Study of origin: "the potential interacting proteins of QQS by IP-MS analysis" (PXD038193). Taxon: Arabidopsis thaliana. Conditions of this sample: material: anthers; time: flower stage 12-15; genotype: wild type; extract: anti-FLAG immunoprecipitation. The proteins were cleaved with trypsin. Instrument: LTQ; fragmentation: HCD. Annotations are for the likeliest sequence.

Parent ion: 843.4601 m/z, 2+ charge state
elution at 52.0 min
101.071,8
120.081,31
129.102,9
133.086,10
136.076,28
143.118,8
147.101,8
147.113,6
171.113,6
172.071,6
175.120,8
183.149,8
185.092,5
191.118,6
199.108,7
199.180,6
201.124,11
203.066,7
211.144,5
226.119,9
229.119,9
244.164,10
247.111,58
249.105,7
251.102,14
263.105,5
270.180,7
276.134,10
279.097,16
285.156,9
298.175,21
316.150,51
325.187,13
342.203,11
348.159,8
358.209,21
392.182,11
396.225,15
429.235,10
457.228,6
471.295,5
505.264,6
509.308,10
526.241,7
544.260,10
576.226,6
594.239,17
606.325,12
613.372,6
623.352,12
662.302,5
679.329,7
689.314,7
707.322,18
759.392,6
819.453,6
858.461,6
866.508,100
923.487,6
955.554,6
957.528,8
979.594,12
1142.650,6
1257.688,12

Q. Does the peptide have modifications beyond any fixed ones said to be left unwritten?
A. No, nothing to report.

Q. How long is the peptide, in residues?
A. Number of residues: 16.

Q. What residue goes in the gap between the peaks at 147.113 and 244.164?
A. The spacing comes out at 97.051. That corresponds to proline (P), residue mass 97.053.

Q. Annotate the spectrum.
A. y9 at 866.508, b3 at 316.150, imm Y at 136.076, y3 at 358.209, b6 at 707.322, internal-AINP at 396.225, internal-INP at 325.187, y12 at 1257.688, y10 at 979.594, internal-DLI at 342.203, internal-IDY at 392.182, b4 at 429.235, internal-PGVAAI at 509.308, y2 at 244.164, b5 at 544.260, y1-H2O at 129.102, a6 at 679.329, b2 at 203.066, b6-H2O at 689.314, y1 at 147.113, y6 at 613.372, y11 at 1142.650, internal-DLID at 457.228, internal-LIDY at 505.264, y4 at 471.295

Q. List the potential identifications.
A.
#1 SDLIDYIPGVAAINPK, probability 99%

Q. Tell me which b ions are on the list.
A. b2, b3, b4, b5 and b6.

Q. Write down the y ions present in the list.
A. y1, y2, y3, y4, y6, y9, y10, y11 and y12.